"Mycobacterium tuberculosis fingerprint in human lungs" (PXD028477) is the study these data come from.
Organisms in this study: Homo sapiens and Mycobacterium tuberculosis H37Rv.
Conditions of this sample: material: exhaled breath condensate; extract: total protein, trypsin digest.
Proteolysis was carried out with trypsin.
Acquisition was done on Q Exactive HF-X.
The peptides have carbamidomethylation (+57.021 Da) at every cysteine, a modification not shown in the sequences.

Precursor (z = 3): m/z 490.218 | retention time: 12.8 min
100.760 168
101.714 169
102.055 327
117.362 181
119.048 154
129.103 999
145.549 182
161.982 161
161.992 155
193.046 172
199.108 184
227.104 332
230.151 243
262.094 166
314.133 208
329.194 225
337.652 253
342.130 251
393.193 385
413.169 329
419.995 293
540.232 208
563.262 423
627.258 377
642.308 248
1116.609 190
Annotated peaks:
102.055 → imm. E
230.151 → b2
314.133 → y5^2
329.194 → y3-CH4SO
342.130 → internal PED
393.193 → y3
413.169 → internal PEDA
540.232 → y4
563.262 → y5-CH4SO
627.258 → y5
642.308 → b6
Peptide call: TKPEDAAESM(ox)AM(ox)R (confidence 90%)
Modifications: oxidation on M10 and oxidation on M12 | Molecular formula: C57H97N17O24S2 | Explained intensity: 46% | Cleavages seen: 5 of 12 | Source protein: Response regulator MprA (mprA, P9WGM9) | Location: 121-133 | Measured neutral mass: 1467.632 Da | Order taken from the database: T1-K2, P3-A6, A7-E8, A11-R13